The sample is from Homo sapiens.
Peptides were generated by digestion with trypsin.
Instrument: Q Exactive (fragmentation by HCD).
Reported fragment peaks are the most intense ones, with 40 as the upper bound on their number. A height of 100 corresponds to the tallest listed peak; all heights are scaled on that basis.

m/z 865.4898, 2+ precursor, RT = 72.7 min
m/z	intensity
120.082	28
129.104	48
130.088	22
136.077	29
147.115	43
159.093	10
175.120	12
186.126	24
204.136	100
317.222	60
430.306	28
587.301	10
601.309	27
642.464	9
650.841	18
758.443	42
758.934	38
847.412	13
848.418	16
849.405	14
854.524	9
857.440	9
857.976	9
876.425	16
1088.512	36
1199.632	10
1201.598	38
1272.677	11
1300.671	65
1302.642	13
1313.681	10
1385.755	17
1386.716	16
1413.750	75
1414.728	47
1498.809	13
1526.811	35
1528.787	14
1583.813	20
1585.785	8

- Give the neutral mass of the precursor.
  In daltons, 1728.965, from (m/z − 1.00728) × 2.

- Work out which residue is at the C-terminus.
  K, that is, lysine.

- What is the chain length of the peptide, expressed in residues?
  The peptide has 15 residues.

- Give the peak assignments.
  147.115  y1 +K
204.136  y2 +G
317.222  y3 +L
430.306  y4 +L
642.464  y6 +IV
854.524  y8 +PD
758.443  y13 2+
876.425  b7
1088.512  b9 +PD
1201.598  b10 +I
601.309  b10 2+
1300.671  b11 +V
650.841  b11 2+
1413.750  b12 +L
1526.811  b13 +L
129.104  y1-H2O
130.088  y1-NH3
186.126  y2-H2O
1272.677  a11
1385.755  a12
136.077  immonium Y

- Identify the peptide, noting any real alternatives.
  VDYENVRPDIVLLGK
P(correct): 0.99

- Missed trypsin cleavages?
  No missed cleavages.

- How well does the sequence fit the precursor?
  Theoretical m/z 865.4778; mass error +13.9 ppm.